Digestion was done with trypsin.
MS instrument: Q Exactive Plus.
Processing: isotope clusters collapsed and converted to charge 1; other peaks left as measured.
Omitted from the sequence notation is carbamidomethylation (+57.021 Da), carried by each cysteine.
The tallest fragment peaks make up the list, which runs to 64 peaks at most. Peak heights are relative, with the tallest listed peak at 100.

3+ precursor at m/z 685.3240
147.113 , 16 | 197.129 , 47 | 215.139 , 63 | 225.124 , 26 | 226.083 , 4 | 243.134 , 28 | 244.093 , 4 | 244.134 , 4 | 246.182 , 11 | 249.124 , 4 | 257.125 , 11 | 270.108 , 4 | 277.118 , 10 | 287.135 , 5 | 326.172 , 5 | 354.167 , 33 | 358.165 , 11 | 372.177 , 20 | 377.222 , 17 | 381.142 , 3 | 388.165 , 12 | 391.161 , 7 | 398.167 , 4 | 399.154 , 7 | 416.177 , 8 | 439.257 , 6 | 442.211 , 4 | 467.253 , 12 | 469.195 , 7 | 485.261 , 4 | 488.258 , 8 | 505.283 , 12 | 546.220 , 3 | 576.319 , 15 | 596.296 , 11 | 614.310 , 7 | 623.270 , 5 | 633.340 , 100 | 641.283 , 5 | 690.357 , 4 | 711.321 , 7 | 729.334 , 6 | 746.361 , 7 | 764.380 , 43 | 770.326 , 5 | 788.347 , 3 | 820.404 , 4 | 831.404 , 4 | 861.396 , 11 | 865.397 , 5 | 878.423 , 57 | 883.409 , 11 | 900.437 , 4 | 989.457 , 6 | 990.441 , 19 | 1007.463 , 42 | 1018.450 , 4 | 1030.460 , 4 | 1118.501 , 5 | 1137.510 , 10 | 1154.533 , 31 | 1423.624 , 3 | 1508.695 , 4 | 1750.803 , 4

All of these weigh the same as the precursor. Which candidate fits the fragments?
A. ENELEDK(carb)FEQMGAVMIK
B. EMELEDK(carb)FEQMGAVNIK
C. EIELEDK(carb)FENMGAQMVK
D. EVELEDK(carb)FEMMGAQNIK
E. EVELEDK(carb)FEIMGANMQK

EIELEDK(carb)FENMGAQMVK, listed as C.

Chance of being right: 90%
Marked peaks: y1 = 147.113, a2 = 215.139, b2-H2O = 225.124, internal EN-H2O = 226.083, b2 = 243.134, internal EN = 244.093, y2 = 246.182, internal FE-CO = 249.124, internal GAQ = 257.125, internal FE = 277.118, internal DK(carb) = 287.135, b3-H2O = 354.167, b3 = 372.177, y3 = 377.222, internal MGAQ = 388.165, internal FEN = 391.161, internal EDK(carb)-H2O = 398.167, internal EDK(carb) = 416.177, b7-NH3 2+ = 442.211, b4-H2O = 467.253, b4 = 485.261, y4-NH3 = 488.258, y4 = 505.283, y5 = 576.319, b5-H2O = 596.296, b5 = 614.310, y6 = 633.340, b11 2+ = 711.321, b6 = 729.334, y7 = 764.380, y8-NH3 = 861.396, y8 = 878.423, b7-NH3 = 883.409, b7 = 900.437, y9-H2O = 989.457, y9-NH3 = 990.441, y9 = 1007.463, y10-NH3 = 1137.510, y10 = 1154.533, y12-NH3 = 1423.624